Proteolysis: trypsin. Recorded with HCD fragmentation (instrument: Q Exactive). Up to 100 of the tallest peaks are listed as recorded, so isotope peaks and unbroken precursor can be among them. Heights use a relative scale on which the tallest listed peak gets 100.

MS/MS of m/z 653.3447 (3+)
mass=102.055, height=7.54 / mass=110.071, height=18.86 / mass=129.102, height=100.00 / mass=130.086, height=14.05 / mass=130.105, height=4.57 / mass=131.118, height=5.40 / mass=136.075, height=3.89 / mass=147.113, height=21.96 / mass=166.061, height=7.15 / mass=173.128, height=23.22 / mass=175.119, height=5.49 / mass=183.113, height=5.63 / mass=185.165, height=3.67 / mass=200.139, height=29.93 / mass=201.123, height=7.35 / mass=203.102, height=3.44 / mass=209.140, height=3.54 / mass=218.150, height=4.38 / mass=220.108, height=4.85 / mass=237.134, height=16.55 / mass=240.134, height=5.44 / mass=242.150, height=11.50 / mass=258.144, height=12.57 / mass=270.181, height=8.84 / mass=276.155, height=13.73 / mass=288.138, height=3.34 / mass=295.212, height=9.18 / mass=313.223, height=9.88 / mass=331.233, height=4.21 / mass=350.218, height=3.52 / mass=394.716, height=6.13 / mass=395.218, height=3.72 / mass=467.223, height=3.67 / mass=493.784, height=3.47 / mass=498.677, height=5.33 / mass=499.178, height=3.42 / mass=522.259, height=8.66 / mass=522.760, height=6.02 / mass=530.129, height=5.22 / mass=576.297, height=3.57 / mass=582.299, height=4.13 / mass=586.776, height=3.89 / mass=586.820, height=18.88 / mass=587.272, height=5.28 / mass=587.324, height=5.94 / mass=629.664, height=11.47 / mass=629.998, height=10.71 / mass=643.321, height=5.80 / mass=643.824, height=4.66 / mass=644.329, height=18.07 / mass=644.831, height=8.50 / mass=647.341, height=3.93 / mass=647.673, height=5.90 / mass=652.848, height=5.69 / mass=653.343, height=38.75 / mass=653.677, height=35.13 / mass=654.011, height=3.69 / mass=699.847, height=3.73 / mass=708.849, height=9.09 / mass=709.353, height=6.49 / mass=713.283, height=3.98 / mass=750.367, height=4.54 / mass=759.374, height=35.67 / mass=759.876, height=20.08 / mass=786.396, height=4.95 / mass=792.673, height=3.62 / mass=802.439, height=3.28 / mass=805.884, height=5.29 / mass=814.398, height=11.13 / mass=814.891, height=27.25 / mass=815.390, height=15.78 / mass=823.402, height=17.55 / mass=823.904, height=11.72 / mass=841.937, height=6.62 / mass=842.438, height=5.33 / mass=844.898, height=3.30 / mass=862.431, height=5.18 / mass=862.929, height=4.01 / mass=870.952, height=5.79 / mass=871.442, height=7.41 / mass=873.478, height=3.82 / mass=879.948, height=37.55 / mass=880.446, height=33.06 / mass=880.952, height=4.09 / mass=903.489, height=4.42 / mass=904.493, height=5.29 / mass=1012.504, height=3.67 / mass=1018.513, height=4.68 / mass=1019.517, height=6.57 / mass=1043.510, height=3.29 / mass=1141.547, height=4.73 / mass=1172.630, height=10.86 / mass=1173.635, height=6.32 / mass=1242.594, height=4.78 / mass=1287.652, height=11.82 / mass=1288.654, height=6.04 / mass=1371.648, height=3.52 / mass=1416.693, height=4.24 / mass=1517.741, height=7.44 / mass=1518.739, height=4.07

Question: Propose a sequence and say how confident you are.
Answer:
* AKLQTEN(+0.98)GELARQLEEK | 0.99

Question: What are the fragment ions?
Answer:
immonium E	102.055
y1-H2O	129.102
y1-NH3	130.086
y1-H2O isotope	130.105
y1	147.113
b2-NH3	183.113
b2	200.139
y3 2+	203.102
int LQ	242.150
y2-H2O	258.144
y2	276.155
b3-H2O	295.212
b3	313.223
y8 2+	493.784
y10 2+	586.820
y10 2+ isotope	587.324
y16 3+	629.664
y16 3+ isotope	629.998
y11 2+	644.329
y11 2+ isotope	644.831
parent-H2O 3+	647.341
parent-NH3 3+	647.673
parent 3+	653.343
parent 3+ isotope	653.677
parent 3+ 2nd isotope	654.011
y12-H2O 2+	699.847
y12 2+	708.849
y12 2+ isotope	709.353
y13-H2O 2+	750.367
y13 2+	759.374
y13 2+ isotope	759.876
b7	786.396
y6	802.439
y14-H2O 2+	814.398
y14-NH3 2+	814.891
y14-NH3 2+ isotope	815.390
y14 2+	823.402
y14 2+ isotope	823.904
b15 2+	841.937
b15 2+ isotope	842.438
y7	873.478
y15 2+	879.948
y15 2+ isotope	880.446
y15 2+ 2nd isotope	880.952
y10	1172.630
y10 isotope	1173.635
y11	1287.652
y11 isotope	1288.654
y12	1416.693
y13	1517.741
y13 isotope	1518.739